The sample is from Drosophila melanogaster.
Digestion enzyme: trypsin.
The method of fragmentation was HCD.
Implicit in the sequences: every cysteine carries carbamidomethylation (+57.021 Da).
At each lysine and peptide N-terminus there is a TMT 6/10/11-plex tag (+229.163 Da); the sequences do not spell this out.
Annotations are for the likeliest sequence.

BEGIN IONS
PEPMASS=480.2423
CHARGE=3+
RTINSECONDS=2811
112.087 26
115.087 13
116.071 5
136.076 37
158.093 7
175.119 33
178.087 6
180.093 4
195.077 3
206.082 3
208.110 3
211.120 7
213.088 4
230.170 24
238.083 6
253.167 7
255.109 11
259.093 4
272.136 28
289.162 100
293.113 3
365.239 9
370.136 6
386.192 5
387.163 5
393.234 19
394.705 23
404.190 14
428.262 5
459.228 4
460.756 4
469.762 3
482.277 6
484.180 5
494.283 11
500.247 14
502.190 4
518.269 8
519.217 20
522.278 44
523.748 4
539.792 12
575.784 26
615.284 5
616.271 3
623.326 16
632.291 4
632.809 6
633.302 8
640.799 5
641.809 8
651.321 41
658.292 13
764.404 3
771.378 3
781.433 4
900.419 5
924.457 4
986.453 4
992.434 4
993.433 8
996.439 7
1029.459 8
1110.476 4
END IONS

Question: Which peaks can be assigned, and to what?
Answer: immonium R-NH3 = 112.087; immonium Y = 136.076; y1-NH3 = 158.093; y1 = 175.119; tag ion = 230.170; internal-EE = 259.093; y2-NH3 = 272.136; y2 = 289.162; a1 = 365.239; y6-NH3++ = 386.192; y3-NH3 = 387.163; b1 = 393.234; y6++ = 394.705; y3 = 404.190; y7++ = 459.228; b5++ = 460.756; a2 = 494.283; internal-LRDD = 500.247; y4-NH3 = 502.190; b6++ = 518.269; y4 = 519.217; b2 = 522.278; y8++ = 523.748; b7++ = 575.784; a3 = 623.326; b8++ = 632.809; b3 = 651.321; y5-NH3 = 658.292; b4 = 764.404; y6-NH3 = 771.378; y7-NH3 = 900.419; y8-NH3 = 1029.459

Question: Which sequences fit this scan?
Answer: YEELRDDNR
Conf.: almost certain, 99%

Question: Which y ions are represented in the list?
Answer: y1, y2, y3, y4, y6, y7 and y8.